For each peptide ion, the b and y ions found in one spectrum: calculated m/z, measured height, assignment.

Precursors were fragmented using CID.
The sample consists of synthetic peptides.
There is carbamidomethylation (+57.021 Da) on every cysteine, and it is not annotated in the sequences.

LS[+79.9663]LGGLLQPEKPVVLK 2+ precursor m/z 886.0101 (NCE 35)
260.1969  30 <y2>
359.2653  50 <y3>
394.1738  10 <b3>
508.2167  50 <b5>
519.3213  30 <y9++>
555.3865  230 <y5>
575.8633  20 <y10++>
608.8205  30 <b11++>
632.4054  60 <y11++>
657.3469  50 <b12++>
660.9161  200 <y12++>
683.4814  200 <y6>
689.4268  320 <y13++>
706.8811  40 <b13++>
734.3848  80 <b7>
745.9689  850 <y14++>
756.4153  30 <b14++>
812.5240  190 <y7>
829.4681  520 <y15++>
862.4434  80 <b8>
909.5768  1000 <y8>
959.4962  20 <b9>
1037.6354  270 <y9>
1088.5387  70 <b10>
1150.7194  120 <y10>
1216.6337  50 <b11>
1263.8035  30 <y11>
1313.6865  20 <b12>
1320.8250  30 <y12>
1377.8464  10 <y13>
1412.7549  50 <b13>
1511.8234  40 <b14>
1624.9073  60 <b15>

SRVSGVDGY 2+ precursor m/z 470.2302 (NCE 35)
182.0812  430 <y1>
215.6241  10 <b4++>
239.1026  310 <y2>
244.1404  80 <b2>
343.2088  100 <b3>
354.1296  420 <y3>
379.6932  110 <b8++>
426.7141  10 <y8++>
430.2408  150 <b4>
453.1980  70 <y4>
487.2623  60 <b5>
510.2195  70 <y5>
586.3307  1000 <b6>
597.2515  200 <y6>
696.3199  90 <y7>
701.3577  450 <b7>
758.3792  550 <b8>

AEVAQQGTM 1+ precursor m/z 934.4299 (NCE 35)
300.1554  80 <b3>
371.1925  60 <b4>
436.1860  240 <y4>
499.2511  280 <b5>
564.2446  310 <y5>
627.3097  790 <b6>
635.2817  310 <y6>
684.3311  310 <b7>
734.3502  330 <y7>
785.3788  1000 <b8>

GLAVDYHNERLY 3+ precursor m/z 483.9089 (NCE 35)
171.1128  60 <b2>
182.0812  20 <y1>
242.1499  40 <b3>
341.2183  20 <b4>
456.2453  30 <b5>
497.7407  70 <y7++>
555.2542  150 <y8++>
578.2807  20 <b10++>
604.7884  190 <y9++>
634.8228  60 <b11++>
640.3069  1000 <y10++>

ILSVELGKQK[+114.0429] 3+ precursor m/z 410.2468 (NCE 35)
227.1754  280 <b2>
259.1583  10 <y3++>
261.1557  40 <y1>
287.6690  40 <y4++>
314.2074  30 <b3>
344.2110  80 <y5++>
389.2143  80 <y2>
458.2665  50 <y7++>
484.7924  30 <b9++>
501.7826  1000 <y8++>
517.3093  30 <y3>
542.3184  50 <b5>
558.3246  460 <y9++>
574.3307  170 <y4>
687.4148  70 <y5>
816.4574  40 <y6>

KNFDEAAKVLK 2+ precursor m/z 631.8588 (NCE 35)
243.1452  60 <b2>
260.1969  70 <y2>
317.6452  20 <b5++>
359.2653  100 <y3>
388.6823  10 <b7++>
390.2136  30 <b3>
452.7298  10 <b8++>
502.2640  140 <b9++>
505.2405  20 <b4>
510.7899  80 <y9++>
558.3973  140 <y5>
567.8113  130 <y10++>
705.3203  30 <b6>
758.4771  50 <y7>
776.3574  60 <b7>
873.5040  140 <y8>
904.4523  220 <b8>
1003.5208  1000 <b9>
1020.5724  20 <y9>
1116.6047  350 <b10>
1134.6154  670 <y10>

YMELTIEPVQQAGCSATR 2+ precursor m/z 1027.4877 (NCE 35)
424.1537  40 <b3>
434.2358  20 <y4>
537.2377  30 <b4>
594.2664  30 <y5>
638.2854  40 <b5>
651.2879  100 <y6>
652.3066  20 <y12++>
722.3250  100 <y7>
751.3695  50 <b6>
759.3725  20 <y14++>
815.9145  40 <y15++>
850.3836  80 <y8>
880.4121  160 <b7>
945.9561  20 <y17++>
977.4648  20 <b8>
978.4421  140 <y9>
1076.5332  20 <b9>
1077.5106  30 <y10>
1174.5634  1000 <y11>
1204.5918  30 <b10>
1303.6060  660 <y12>
1332.6504  30 <b11>
1403.6875  40 <b12>
1416.6899  130 <y13>
1460.7090  10 <b13>
1517.7377  110 <y14>
1620.7396  10 <b14>

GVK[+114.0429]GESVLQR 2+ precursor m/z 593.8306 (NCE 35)
175.1190  20 <y1>
303.1775  60 <y2>
399.2350  350 <b3>
416.2616  120 <y3>
456.2565  20 <b4>
506.7747  40 <b9++>
515.3300  50 <y4>
515.7856  1000 <y8++>
565.3198  80 <y9++>
585.2991  110 <b5>
602.3621  110 <y5>
672.3311  20 <b6>
731.4046  60 <y6>
771.3995  70 <b7>
788.4261  610 <y7>
884.4836  50 <b8>
1012.5422  50 <b9>
1030.5640  20 <y8>

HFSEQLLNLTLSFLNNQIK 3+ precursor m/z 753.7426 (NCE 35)
260.1969  102 <y2>
285.1346  41 <b2>
315.1375  20 <b5++>
371.6796  82 <b6++>
372.1666  61 <b3>
388.2554  82 <y3>
428.2216  41 <b7++>
438.7505  41 <y7++>
482.2665  61 <y8++>
485.2431  122 <b8++>
501.2092  41 <b4>
502.2984  306 <y4>
538.8086  82 <y9++>
541.7851  490 <b9++>
589.3324  102 <y10++>
592.3090  551 <b10++>
616.3413  796 <y5>
629.2678  102 <b5>
645.8745  122 <y11++>
648.8510  163 <b11++>
692.3670  979 <b12++>
702.8959  102 <y12++>
729.4254  735 <y6>
742.3519  1000 <b6>
765.9012  102 <b13++>
822.4432  755 <b14++>
855.4359  224 <b7>
876.4938  551 <y7>
879.4647  347 <b15++>
936.4861  449 <b16++>
944.5306  82 <y16++>
963.5258  837 <y8>
969.4789  143 <b8>
988.0466  20 <y17++>
1061.5808  61 <y18++>
1076.6099  163 <y9>
1082.5629  102 <b9>
1177.6576  122 <y10>
1183.6106  61 <b10>
1290.7416  20 <y11>
1296.6947  61 <b11>
1383.7267  41 <b12>

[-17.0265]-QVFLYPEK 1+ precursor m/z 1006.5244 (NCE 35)
358.1761  180 <b3>
373.2082  1000 <y3>
471.2602  380 <b4>
536.2715  240 <y4>
634.3235  110 <b5>
649.3555  80 <y5>
796.4240  80 <y6>